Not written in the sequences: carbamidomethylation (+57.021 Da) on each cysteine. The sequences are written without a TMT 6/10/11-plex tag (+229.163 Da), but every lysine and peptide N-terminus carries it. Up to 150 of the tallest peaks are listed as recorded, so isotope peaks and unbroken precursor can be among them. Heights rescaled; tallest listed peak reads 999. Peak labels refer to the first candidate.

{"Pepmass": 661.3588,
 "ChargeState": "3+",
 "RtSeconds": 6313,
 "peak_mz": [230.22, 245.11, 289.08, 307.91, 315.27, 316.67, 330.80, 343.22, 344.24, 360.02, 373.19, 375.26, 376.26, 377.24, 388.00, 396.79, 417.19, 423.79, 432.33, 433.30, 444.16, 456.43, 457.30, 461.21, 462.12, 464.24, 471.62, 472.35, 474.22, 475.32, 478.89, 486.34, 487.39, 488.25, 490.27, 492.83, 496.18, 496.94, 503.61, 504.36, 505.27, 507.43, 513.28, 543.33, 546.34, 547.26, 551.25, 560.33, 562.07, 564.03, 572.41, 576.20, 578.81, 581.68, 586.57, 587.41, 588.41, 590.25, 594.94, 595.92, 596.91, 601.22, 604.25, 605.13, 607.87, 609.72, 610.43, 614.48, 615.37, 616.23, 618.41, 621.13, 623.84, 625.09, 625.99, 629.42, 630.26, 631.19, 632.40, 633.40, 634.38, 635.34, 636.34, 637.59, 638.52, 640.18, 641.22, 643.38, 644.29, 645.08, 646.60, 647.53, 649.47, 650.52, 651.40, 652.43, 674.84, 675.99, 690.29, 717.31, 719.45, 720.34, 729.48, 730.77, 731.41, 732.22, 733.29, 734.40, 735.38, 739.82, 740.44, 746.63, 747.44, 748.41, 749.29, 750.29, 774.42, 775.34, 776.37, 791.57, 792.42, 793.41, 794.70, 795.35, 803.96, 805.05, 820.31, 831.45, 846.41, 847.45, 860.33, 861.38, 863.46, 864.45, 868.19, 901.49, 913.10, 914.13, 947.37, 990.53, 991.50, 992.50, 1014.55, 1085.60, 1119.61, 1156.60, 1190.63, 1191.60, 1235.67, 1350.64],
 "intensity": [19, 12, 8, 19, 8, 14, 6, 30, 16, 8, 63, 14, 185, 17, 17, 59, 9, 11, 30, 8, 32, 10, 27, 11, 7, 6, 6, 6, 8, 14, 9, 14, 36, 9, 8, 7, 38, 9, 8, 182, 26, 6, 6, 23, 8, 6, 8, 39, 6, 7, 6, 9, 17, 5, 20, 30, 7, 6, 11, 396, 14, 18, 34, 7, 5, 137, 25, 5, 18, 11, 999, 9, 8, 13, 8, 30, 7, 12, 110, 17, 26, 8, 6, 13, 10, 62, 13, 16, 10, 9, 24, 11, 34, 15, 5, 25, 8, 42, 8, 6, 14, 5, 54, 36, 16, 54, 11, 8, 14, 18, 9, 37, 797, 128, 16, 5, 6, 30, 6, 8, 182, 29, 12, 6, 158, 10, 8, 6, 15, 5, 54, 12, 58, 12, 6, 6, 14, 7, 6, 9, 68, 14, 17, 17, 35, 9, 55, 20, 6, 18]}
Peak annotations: 376.26 y1 | 504.36 y2 | 632.40 y3 | 792.42 y4 | 396.79 y4++ | 863.46 y5 | 432.33 y5++ | 618.41 y8++ | 343.22 b1 | 634.38 b4 | 747.44 b5 | 1119.61 b8 | 560.33 b8++ | 1190.63 b9 | 595.92 b9++ | 675.99 b10++ | 803.96 b12++ | 775.34 y4-NH3 | 729.48 b5-H2O | 609.72 y8-NH3++ or y8-H2O++ | 377.24 y1 isotope | 505.27 y2 isotope | 633.40 y3 isotope | 635.34 b4 isotope | 748.41 b5 isotope | 776.37 y4-NH3 isotope | 793.41 y4 isotope | 864.45 y5 isotope | 1191.60 b9 isotope
Peptide call: IFGSIPM(ox)QACQQK
Est. probability: 99%
PTMs: oxidation on M7 | Formula: C81[13C]8H146N20[15N]2O24S2 | Intensity explained: 69% | Source protein: Zinc finger CCHC domain-containing protein 8 (ZCCHC8, Q6NZY4) | Organism: Homo sapiens | Stretches of unproven order: F2-S4, P6-Q8

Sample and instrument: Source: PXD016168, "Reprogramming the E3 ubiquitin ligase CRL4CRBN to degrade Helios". The sample comes from Homo sapiens. Experimental condition: run type: fraction series; strain: Jurkat; material: cells; health: T-cell acute lymphoblastic leukemia cell line; time: 4 hours; tmt channels: vehicle (DMSO) x3, ALV1 1 µM, ALV2 1 µM; fraction: 2. Digest: trypsin. Fragmentation by CID; spectra measured on Orbitrap Fusion Lumos. MS2 resolution: low (0.5 m/z tolerance).